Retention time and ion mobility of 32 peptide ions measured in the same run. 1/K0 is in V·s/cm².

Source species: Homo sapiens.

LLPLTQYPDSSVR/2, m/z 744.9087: 58.1 min, 1/K0 1.017
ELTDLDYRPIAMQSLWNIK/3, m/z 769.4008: 84.9 min, 1/K0 0.926
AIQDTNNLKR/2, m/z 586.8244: 7.8 min, 1/K0 0.913
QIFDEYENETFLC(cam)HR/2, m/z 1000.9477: 66.2 min, 1/K0 1.157
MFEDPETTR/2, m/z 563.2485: 23.8 min, 1/K0 0.886
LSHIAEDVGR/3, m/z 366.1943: 13.1 min, 1/K0 0.710
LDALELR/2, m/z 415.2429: 31.5 min, 1/K0 0.770
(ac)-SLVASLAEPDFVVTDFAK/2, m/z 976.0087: 90.4 min, 1/K0 1.151
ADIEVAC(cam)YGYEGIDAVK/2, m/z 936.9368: 67.9 min, 1/K0 1.119
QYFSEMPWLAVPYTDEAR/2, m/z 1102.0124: 87.4 min, 1/K0 1.224
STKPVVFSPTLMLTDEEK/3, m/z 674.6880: 69.4 min, 1/K0 0.887
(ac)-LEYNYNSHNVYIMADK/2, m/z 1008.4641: 62.4 min, 1/K0 1.160
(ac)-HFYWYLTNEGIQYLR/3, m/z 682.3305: 86.9 min, 1/K0 0.935
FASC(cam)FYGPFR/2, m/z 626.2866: 64.0 min, 1/K0 0.906
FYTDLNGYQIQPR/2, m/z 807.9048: 61.6 min, 1/K0 1.036
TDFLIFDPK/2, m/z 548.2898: 75.2 min, 1/K0 0.880
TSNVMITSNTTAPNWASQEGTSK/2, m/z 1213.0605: 52.9 min, 1/K0 1.256
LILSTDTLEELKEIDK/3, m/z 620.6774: 77.7 min, 1/K0 0.870
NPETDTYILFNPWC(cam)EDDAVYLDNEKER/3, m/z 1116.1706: 85.2 min, 1/K0 1.055
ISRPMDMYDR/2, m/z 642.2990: 23.4 min, 1/K0 0.938
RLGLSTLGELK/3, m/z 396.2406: 48.3 min, 1/K0 0.734
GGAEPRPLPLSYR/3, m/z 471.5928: 34.7 min, 1/K0 0.765
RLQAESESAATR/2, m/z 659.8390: 6.7 min, 1/K0 0.955
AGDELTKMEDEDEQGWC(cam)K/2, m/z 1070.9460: 48.5 min, 1/K0 1.144
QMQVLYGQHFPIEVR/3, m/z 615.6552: 67.3 min, 1/K0 0.879
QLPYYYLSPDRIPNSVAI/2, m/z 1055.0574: 84.1 min, 1/K0 1.201
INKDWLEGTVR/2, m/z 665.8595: 41.5 min, 1/K0 0.978
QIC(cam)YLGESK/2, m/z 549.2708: 24.5 min, 1/K0 0.881
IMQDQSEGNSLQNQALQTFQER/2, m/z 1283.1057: 66.0 min, 1/K0 1.290
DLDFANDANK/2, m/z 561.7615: 32.2 min, 1/K0 0.851
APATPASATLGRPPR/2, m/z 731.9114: 20.3 min, 1/K0 1.028
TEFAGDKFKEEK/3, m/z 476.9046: 12.4 min, 1/K0 0.768